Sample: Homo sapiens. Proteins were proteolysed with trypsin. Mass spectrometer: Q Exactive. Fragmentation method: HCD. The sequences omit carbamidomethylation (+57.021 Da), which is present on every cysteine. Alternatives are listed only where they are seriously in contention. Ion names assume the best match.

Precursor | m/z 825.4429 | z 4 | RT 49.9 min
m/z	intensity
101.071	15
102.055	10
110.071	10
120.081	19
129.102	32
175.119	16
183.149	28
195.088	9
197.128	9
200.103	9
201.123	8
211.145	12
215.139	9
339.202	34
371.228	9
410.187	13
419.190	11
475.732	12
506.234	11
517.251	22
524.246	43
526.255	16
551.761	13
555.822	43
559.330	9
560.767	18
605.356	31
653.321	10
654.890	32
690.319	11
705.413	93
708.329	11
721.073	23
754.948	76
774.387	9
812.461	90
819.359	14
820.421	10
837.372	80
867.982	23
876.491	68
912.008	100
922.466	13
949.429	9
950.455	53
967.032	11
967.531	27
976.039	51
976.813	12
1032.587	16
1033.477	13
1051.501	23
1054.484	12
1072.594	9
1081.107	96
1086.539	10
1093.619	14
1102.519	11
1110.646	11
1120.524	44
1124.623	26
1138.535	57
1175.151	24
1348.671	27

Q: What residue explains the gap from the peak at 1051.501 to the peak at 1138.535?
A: They sit 87.034 apart, and that matches serine (S) (residue mass 87.032).

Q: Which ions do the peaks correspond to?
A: 175.119 is y1, 1110.646 is y11, 555.822 is y11^2+, 605.356 is y12^2+, 654.890 is y13^2+, 705.413 is y14^2+, 754.948 is y15^2+, 812.461 is y16^2+, 876.491 is y17^2+, 912.008 is y18^2+, 976.039 is y19^2+, 1032.587 is y20^2+, 1081.107 is y21^2+, 721.073 is y21^3+, 1124.623 is y22^2+, 1175.151 is y23^2+, 195.088 is b2, 524.246 is b5, 708.329 is b7, 837.372 is b8, 419.190 is b8^2+, 950.455 is b9, 475.732 is b9^2+, 1051.501 is b10, 526.255 is b10^2+, 1138.535 is b11, 1348.671 is b13, 774.387 is b15^2+, 1093.619 is y11-NH3, 867.982 is y17-NH3^2+, 967.032 is y19-H2O^2+, 967.531 is y19-NH3^2+, 1072.594 is y21-NH3^2+, 506.234 is b5-H2O, 690.319 is b7-H2O, 819.359 is b8-H2O, 410.187 is b8-H2O^2+, 517.251 is b10-H2O^2+, 1120.524 is b11-H2O, 560.767 is b11-H2O^2+, 1086.539 is b21-NH3^2+, 922.466 is a9, 183.149 is internal-PI-CO, 197.128 is internal-VP, 200.103 is internal-QA, 201.123 is internal-LS, 211.145 is internal-PI, 215.139 is internal-IT, 339.202 is internal-PIQ, 371.228 is internal-VLAS, 653.321 is internal-PIQAQD, 101.071 is Imm-Q, 102.055 is Imm-E, 110.071 is Imm-H

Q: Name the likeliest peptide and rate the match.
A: HGLSEPSEITSPIQAQDVTVVPSAPGRVLASR - 99%

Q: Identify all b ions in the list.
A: b2, b5, b7, b8, b9, b10, b11, b13 and b15.